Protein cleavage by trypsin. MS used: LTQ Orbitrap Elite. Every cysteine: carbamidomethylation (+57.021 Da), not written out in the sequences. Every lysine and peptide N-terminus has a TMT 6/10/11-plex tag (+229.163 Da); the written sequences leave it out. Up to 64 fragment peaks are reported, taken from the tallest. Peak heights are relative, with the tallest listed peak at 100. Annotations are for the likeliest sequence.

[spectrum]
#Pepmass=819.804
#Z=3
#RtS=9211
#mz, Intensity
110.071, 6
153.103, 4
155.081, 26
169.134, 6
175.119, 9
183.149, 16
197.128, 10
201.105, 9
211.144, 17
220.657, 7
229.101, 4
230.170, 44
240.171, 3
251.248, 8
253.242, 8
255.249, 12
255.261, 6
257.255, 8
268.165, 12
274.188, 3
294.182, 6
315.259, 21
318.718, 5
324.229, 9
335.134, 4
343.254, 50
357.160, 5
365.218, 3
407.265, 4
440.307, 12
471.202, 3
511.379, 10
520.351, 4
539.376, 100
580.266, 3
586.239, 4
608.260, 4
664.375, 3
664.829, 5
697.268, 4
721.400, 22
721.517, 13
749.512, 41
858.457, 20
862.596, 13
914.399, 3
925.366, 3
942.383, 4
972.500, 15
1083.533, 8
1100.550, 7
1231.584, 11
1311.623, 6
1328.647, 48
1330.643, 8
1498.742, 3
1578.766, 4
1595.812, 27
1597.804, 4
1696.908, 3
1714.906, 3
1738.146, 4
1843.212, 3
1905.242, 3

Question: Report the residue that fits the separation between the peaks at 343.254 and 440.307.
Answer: Delta = 97.053; match: proline (P) (residue mass 97.053).

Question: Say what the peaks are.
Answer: imm(H) = 110.07, PG internal = 155.08, PV-CO internal = 169.13, y1 = 175.12, PI-CO internal = 183.15, PV internal = 197.13, PM-CO internal = 201.11, PI internal = 211.14, PM internal = 229.10, cleaved tag = 230.17, LPG internal = 268.17, y2 = 274.19, PVP internal = 294.18, a1 = 315.26, PIL internal = 324.23, GNY internal = 335.13, b1 = 343.25, PMQ internal = 357.16, PGLP internal = 365.22, PVPI internal = 407.27, b2 = 440.31, PMQN internal = 471.20, a3 = 511.38, PVPIL internal = 520.35, b3 = 539.38, PMQNH internal = 608.26, y5 = 664.38, y11++ = 664.83, y6 = 721.40, a5 = 721.52, b5 = 749.51, y7 = 858.46, b6 = 862.60, y8 = 972.50, y9-NH3 = 1083.53, y9 = 1100.55, y11-NH3 = 1311.62, y11 = 1328.65, y14 = 1595.81

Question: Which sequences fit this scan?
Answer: IPVPILPGLPMQNHGNYIVR 0.99

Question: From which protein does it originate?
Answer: Electron transfer flavoprotein-ubiquinone oxidoreductase (A0A3Q2DRP8), residues 161 to 180.

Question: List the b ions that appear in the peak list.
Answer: b1, b2, b3, b5 and b6.

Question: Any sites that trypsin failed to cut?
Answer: No missed cleavages.